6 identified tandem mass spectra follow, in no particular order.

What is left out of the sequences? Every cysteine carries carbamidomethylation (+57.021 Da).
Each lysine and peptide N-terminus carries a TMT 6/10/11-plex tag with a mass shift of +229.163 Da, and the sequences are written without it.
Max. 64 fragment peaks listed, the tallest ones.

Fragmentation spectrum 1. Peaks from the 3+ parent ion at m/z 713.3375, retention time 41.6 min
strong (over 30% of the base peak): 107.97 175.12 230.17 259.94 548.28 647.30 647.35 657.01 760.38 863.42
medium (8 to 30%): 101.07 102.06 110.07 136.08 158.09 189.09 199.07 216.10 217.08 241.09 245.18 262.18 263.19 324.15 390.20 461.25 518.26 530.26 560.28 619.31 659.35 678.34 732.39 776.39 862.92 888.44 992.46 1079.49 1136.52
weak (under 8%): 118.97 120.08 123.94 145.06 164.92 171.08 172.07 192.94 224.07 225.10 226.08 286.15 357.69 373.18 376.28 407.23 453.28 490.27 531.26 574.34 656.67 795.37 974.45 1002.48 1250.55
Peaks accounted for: 175.12 [y1 +R], 461.25 [y4 +ASQ], 548.28 [y5 +S], 647.35 [y6 +V], 776.39 [y7 +E], 863.42 [y8 +S], 992.46 [y9 +E], 1079.49 [y10 +S], 1136.52 [y11 +G], 1250.55 [y12 +N], 390.20 [b1 +C], 518.26 [b2 +Q], 647.30 [b3 +E], 760.38 [b4 +I], 888.44 [b5 +Q], 1002.48 [b6 +N], 158.09 [y1-NH3], 286.15 [y2-NH3], 373.18 [y3-NH3], 531.26 [y5-NH3], 974.45 [y9-H2O], 490.27 [a2], 619.31 [a3], 732.39 [a4], 145.06 [GS internal], 172.07 [NG internal], 189.09 [SE-CO internal], 199.07 [SE-H2O internal], 216.10 [SQ internal], 217.08 [SE internal], 101.07 [Imm-Q], 102.06 [Imm-E], 230.17 [tag ion]
Top hit: CQEIQNGSESEVSASQR [99%]
Protein: Protein SGT1 homolog (Sugt1, Q9CX34)

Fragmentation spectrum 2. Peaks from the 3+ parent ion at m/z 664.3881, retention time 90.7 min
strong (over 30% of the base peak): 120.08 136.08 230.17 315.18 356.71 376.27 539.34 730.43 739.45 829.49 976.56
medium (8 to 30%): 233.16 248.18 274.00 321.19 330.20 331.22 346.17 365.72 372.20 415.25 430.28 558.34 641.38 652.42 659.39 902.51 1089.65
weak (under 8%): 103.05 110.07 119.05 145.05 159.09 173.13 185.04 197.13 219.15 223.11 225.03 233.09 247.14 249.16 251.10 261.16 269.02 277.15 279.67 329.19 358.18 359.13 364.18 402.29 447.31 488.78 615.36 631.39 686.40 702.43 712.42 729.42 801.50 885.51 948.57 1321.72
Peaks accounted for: 376.27 [y1 +K], 539.34 [y2 +Y], 652.42 [y3 +L], 739.45 [y4 +S], 902.51 [y5 +Y], 331.22 [b1 +T], 430.28 [b2 +V], 558.34 [b3 +Q], 659.39 [b4 +T], 730.43 [b5 +A], 829.49 [b6 +V], 976.56 [b7 +F], 1089.65 [b8 +L], 641.38 [b4-H2O], 712.42 [b5-H2O], 1321.72 [b10-H2O], 402.29 [a2], 631.39 [a4], 702.43 [a5], 801.50 [a6], 948.57 [a7], 219.15 [VF-CO internal], 223.11 [YS-CO internal], 233.09 [YS-H2O internal], 233.16 [FL-CO internal], 247.14 [VF internal], 249.16 [LY-CO internal], 251.10 [YS internal], 261.16 [FL internal], 277.15 [LY internal], 346.17 [LYS-H2O internal], 364.18 [LYS internal], 120.08 [Imm-F], 136.08 [Imm-Y], 230.17 [tag ion]
Top hit: TVQTAVFLYSLYK [99%]
Protein: Chromodomain-helicase-DNA-binding protein 4 (Chd4, Q6PDQ2)

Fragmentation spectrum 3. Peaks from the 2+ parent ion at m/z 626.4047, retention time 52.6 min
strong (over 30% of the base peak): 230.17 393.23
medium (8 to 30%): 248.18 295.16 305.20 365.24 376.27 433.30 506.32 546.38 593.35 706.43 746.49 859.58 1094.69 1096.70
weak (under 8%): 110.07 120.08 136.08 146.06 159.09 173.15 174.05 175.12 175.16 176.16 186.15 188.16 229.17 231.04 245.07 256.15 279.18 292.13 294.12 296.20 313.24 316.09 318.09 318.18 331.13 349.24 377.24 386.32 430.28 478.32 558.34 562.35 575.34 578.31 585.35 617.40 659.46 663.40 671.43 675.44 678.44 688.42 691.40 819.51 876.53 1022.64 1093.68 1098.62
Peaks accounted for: 376.27 [y1 +K], 433.30 [y2 +G], 546.38 [y3 +L], 659.46 [y4 +L], 746.49 [y5 +S], 859.58 [y6 +I], 393.23 [b1 +Y], 506.32 [b2 +I], 593.35 [b3 +S], 706.43 [b4 +L], 819.51 [b5 +L], 876.53 [b6 +G], 575.34 [b3-H2O], 688.42 [b4-H2O], 365.24 [a1], 478.32 [a2], 678.44 [a4], 617.40 [parent-H2O++], 136.08 [Imm-Y], 230.17 [tag ion]
Top hit: YISLLGK [99%]
Protein: Tyrosine-protein kinase JAK3 (Jak3, Q62137)

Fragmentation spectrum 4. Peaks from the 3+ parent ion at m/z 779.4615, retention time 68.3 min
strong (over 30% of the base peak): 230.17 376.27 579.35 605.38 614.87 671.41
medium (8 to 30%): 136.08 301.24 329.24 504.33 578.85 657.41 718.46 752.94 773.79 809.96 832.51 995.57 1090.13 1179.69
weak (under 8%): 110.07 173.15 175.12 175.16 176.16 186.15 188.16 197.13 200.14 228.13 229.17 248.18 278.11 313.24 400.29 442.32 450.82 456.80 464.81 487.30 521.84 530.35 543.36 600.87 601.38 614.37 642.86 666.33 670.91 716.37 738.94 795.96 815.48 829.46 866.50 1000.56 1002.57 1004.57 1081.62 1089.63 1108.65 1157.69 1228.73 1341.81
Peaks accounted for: 376.27 [y1 +K], 504.33 [y2 +Q], 605.38 [y3 +T], 718.46 [y4 +L], 832.51 [y5 +N], 995.57 [y6 +Y], 1108.65 [y7 +L], 1179.69 [y8 +A], 1004.57 [y13++], 329.24 [b1 +V], 442.32 [b2 +I], 400.29 [b3++ +K], 464.81 [b4++ +E], 521.84 [b5++ +N], 1157.69 [b6 +D], 579.35 [b6++], 1228.73 [b7 +A], 614.87 [b7++], 1341.81 [b8 +L], 671.41 [b8++], 752.94 [b9++ +Y], 809.96 [b10++ +N], 866.50 [b11++ +L], 487.30 [y2-NH3], 815.48 [y5-NH3], 301.24 [a1], 773.79 [parent-NH3+++], 200.14 [NL-CO internal], 228.13 [NL internal], 278.11 [YN internal], 716.37 [KEND internal], 136.08 [Imm-Y], 230.17 [tag ion]
Top hit: VIKENDALYNLTQK [99%]
Protein: GTPase IMAP family member 8 (Gimap8, Q75N62)

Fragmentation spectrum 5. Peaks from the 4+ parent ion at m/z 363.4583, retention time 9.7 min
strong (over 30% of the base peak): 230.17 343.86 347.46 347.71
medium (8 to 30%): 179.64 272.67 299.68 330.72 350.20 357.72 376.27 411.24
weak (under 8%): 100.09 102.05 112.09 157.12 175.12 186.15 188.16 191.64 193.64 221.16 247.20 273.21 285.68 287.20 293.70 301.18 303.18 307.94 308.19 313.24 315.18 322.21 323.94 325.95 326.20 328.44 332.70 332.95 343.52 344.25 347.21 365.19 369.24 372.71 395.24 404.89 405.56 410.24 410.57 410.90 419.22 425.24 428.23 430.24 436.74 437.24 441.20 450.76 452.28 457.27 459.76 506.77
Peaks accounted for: 376.27 [y1 +K], 330.72 [y3++ +QR], 395.24 [y4++ +E], 459.76 [y5++ +E], 193.64 [b1++ +R], 322.21 [y3-NH3++], 450.76 [y5-H2O++], 347.46 [parent-CH4SO++++], 102.05 [Imm-E], 112.09 [Imm-R-NH3], 230.17 [tag ion], 347.71 [parent-CH4SO++++ isotope]
Top hit: RM[+15.9949]EEQRK [90%]
Protein: Protein PRRC2C (Prrc2c, Q3TLH4)

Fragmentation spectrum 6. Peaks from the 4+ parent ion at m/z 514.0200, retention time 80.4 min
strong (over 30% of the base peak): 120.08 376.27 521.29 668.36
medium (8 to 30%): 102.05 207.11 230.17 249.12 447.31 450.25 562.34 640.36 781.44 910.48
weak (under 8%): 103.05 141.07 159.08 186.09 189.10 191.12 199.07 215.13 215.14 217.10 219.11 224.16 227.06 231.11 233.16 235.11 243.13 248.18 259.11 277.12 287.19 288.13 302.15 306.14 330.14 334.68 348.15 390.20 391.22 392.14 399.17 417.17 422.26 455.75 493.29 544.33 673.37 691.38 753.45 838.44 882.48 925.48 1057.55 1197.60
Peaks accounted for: 376.27 [y1 +K], 447.31 [y2 +A], 224.16 [y2++], 562.34 [y3 +D], 691.38 [y4 +E], 838.44 [y5 +F], 925.48 [y6 +S], 287.19 [b1 +G], 450.25 [b2 +Y], 521.29 [b3 +A], 668.36 [b4 +F], 781.44 [b5 +I], 910.48 [b6 +E], 1057.55 [b7 +F], 544.33 [y3-H2O], 673.37 [y4-H2O], 1197.60 [b9-H2O], 422.26 [a2], 493.29 [a3], 640.36 [a4], 753.45 [a5], 882.48 [a6], 141.07 [AS-H2O internal], 159.08 [AS internal], 191.12 [AF-CO internal], 207.11 [YA-CO internal], 215.14 [IE-CO internal], 219.11 [AF internal], 235.11 [YA internal], 243.13 [IE internal], 249.12 [EF-CO internal], 259.11 [EF-H2O internal], 277.12 [EF internal], 288.13 [FAS-H2O internal], 306.14 [FAS internal], 330.14 [EFA-H2O internal], 348.15 [EFA internal], 390.20 [FIE internal], 392.14 [FED internal], 102.05 [Imm-E], 120.08 [Imm-F], 230.17 [tag ion]
Top hit: GYAFIEFASFEDAK [99%]
Protein: Nucleolin (Ncl, P09405)

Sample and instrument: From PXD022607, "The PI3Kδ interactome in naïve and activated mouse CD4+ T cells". The biological source of the sample is Mus musculus. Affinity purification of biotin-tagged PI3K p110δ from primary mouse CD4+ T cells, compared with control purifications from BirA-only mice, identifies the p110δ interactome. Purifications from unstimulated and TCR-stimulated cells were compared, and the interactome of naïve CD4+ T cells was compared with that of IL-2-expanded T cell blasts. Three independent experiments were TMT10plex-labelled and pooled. Recorded for this sample: material: CD4+ T cell blasts; extract: streptavidin affinity purification; mixed: p110δ-AviTag vs control pull-down, unstimulated vs TCR-stimulated. Digestion protease: trypsin. The fragmentation method was HCD, and the measurements were made on Q Exactive Plus.